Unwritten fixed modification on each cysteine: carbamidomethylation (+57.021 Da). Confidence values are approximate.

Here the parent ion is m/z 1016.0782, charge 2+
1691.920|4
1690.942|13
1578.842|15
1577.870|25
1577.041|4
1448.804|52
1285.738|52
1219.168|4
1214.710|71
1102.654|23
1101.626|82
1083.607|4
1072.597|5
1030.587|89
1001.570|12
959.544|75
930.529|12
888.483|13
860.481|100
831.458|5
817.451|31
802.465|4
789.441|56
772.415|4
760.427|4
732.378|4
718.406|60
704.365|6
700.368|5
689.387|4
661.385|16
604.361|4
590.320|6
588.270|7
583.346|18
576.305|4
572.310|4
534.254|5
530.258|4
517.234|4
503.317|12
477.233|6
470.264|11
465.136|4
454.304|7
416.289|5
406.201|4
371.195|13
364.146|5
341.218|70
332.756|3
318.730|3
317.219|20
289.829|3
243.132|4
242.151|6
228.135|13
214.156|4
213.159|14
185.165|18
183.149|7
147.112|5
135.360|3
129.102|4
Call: LVQIEYALAAVAAGGTSVGIK 99%
PTMs: none | Theoretical neutral mass: 2030.1412 Da | Explained intensity: 86% | Bond coverage: 18 of 20
Marked peaks: 129.102 y1-H2O, 147.112 y1, 185.165 a2, 213.159 b2, 214.156 int QI-CO, 228.135 int VQ, 242.151 int QI, 243.132 int IE, 317.219 y3, 341.218 b3, 371.195 int QIE, 416.289 y4, 454.304 b4, 477.233 int IEYA, 503.317 y5, 534.254 int QIEY, 583.346 b5, 604.361 y6, 661.385 y7, 718.406 y8, 772.415 y9-NH3, 789.441 y9, 817.451 b7, 860.481 y10, 930.529 b8, 959.544 y11, 1001.570 b9, 1030.587 y12, 1072.597 b10, 1083.607 y13-H2O, 1101.626 y13, 1214.710 y14, 1285.738 y15, 1448.804 y16, 1577.870 y17, 1690.942 y18

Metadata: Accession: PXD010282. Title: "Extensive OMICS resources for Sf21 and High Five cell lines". Organisms in this study: Spodoptera frugiperda and Trichoplusia ni. Sample conditions: strain: High Five; material: cells; extract: tryptic peptides, high pH reversed-phase prefractionated; method: MaxQuant Andromeda peak list, HCD FTMS. The proteins had been digested by trypsin. Charge deconvolution was applied to those fragments whose charge was readable.